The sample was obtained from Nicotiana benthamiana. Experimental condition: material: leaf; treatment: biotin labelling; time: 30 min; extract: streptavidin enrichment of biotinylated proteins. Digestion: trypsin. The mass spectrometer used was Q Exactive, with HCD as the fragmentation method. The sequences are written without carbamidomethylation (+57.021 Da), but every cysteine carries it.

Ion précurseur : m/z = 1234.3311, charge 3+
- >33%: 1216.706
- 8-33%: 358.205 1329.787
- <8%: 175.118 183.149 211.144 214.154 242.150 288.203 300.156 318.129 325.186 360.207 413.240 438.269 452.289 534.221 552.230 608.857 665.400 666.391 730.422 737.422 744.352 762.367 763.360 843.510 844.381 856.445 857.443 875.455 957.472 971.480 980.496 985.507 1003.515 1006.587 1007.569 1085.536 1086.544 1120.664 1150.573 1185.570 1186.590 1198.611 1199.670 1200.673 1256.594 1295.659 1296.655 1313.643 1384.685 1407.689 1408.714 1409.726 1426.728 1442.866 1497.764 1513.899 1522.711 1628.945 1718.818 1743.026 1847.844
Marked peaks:
| m/z | ion |
|---|---|
| 175.118 | y1 |
| 288.203 | y2 |
| 730.422 | y6 |
| 843.510 | y7 |
| 1006.587 | y8 |
| 1216.706 | y10 |
| 608.857 | y10++ |
| 1329.787 | y11 |
| 665.400 | y11++ |
| 1442.866 | y12 |
| 1513.899 | y13 |
| 1628.945 | y14 |
| 318.129 | b3 |
| 552.230 | b5 |
| 762.367 | b7 |
| 875.455 | b8 |
| 1003.515 | b9 |
| 1150.573 | b10 |
| 1407.689 | b12 |
| 1522.711 | b13 |
| 1718.818 | b15 |
| 1199.670 | y10-NH3 |
| 534.221 | b5-H2O |
| 744.352 | b7-H2O |
| 857.443 | b8-H2O |
| 985.507 | b9-H2O |
| 183.149 | PI-CO internal |
| 211.144 | PI internal |
| 214.154 | LQ-CO internal |
| 242.150 | LQ internal |
| 300.156 | LDA internal |
| 325.186 | PVQ internal |
| 413.240 | ILDA internal |
| 438.269 | PVQI internal |
| 452.289 | PILQ internal |
| 1200.673 | y10-NH3 iso1 |
Match: TTDFSPILQFEQDPVQILDALLPLYLNSQILR
ID confidence: 0.99
Mods: none; Elemental formula: C171H270N40O51; Theoretical neutral mass: 3699.9764 Da; Explained intensity: 70%; Backbone bonds with an ion: 19 of 31; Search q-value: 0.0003; Observed mass: 3699.971 Da; Stretches of unproven order: T1-D3, F4-S5, P6-I7, E11-Q12, P14-V15, Q16-L18, P23-L24, N27-I30